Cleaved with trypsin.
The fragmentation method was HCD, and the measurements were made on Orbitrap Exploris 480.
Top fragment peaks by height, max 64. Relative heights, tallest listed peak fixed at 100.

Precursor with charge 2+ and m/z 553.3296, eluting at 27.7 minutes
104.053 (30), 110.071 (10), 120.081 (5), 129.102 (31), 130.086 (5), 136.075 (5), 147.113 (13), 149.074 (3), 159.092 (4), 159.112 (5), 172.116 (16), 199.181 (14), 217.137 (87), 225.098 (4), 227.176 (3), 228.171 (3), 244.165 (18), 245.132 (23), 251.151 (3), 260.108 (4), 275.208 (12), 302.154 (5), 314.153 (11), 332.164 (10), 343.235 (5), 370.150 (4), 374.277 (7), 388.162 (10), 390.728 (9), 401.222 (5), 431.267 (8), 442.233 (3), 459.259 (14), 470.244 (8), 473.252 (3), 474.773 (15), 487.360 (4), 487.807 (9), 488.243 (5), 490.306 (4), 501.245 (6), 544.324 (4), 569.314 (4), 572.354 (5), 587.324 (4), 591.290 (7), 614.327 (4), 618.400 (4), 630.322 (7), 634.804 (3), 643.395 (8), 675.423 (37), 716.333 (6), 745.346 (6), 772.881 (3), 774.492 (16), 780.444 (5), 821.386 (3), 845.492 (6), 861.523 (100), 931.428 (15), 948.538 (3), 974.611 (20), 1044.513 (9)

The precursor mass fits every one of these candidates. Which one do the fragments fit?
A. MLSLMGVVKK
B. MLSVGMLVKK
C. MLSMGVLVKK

Option B, MLSVGMLVKK. Number of matched b and y ions: 10 for A, 13 for B and 11 for C.

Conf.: 99%
Peak assignments: Imm-M at 104.053 | y1-H2O at 129.102 | y1-NH3 at 130.086 | y1 at 147.113 | a2 at 217.137 | internal-VK at 228.171 | b2 at 245.132 | y2 at 275.208 | internal-GML at 302.154 | b3-H2O at 314.153 | b3 at 332.164 | y3 at 374.277 | internal-VGML at 401.222 | y8++ at 431.267 | b5-H2O at 470.244 | y4 at 487.360 | y9++ at 487.807 | p-H2O++ at 544.324 | y5 at 618.400 | y6 at 675.423 | y7 at 774.492 | y8 at 861.523 | y9 at 974.611
Apparently also in the isolation window: ILYSHLWDGNPNTK (3+), giving b2 at 227.176 | y4 at 459.259 | b5 at 614.327 | y6 at 630.322 | y7 at 745.346 | y8 at 931.428 | y9 at 1044.513